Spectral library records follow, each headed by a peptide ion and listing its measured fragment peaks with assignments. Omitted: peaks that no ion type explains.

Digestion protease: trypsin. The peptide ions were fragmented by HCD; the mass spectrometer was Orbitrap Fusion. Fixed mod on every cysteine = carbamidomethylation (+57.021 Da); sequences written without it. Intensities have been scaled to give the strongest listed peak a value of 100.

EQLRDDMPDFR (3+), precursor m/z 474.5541
175.12 [10%] y1
213.09 [5%] int. PD
240.10 [11%] b2-H2O
267.64 [20%] y4^2+
305.16 [5%] y2-NH3
322.19 [100%] y2
353.18 [4%] b3-H2O
387.16 [12%] int. RDD
437.21 [15%] y3
500.25 [6%] int. LRDD
509.28 [4%] b4-H2O
534.27 [42%] y4
582.78 [4%] y9^2+
624.31 [4%] b5-H2O
665.31 [3%] y5
739.34 [46%] b6-H2O
757.35 [12%] b6
870.38 [5%] b7-H2O
Chance of being right: 99%

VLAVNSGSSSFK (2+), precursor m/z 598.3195
120.08 [6%] immonium F
129.10 [9%] y1-H2O
143.12 [14%] int. AV-CO
147.11 [7%] y1
157.13 [7%] int. LA-CO
171.11 [8%] int. AV
185.13 [7%] int. LA
185.16 [100%] a2
213.16 [77%] b2
284.20 [51%] b3
381.21 [6%] y3
468.24 [5%] y4
612.30 [14%] y6
699.33 [22%] y7
796.35 [6%] y8-NH3
813.37 [62%] y8
912.44 [34%] y9
983.48 [70%] y10
1096.56 [5%] y11
Chance of being right: 99%

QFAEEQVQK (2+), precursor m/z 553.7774
120.08 [19%] immonium F
129.10 [50%] y1-H2O
130.09 [23%] y1-NH3
147.11 [45%] y1
173.09 [15%] int. AE-CO
200.14 [13%] int. QV-CO
201.09 [31%] int. AE
228.13 [15%] int. QV
248.14 [36%] a2
257.16 [18%] y2-H2O
258.12 [13%] b2-H2O
258.14 [32%] y2-NH3
259.11 [11%] b2-NH3
275.17 [31%] y2
276.13 [13%] b2
330.14 [15%] b3-NH3
374.24 [20%] y3
502.30 [16%] y4
544.77 [100%] prec-H2O^2+
631.34 [43%] y5
715.30 [23%] b6-H2O
742.37 [11%] y6-H2O
760.38 [35%] y6
814.38 [17%] b7-H2O
831.42 [65%] y7
978.49 [11%] y8
Chance of being right: 99%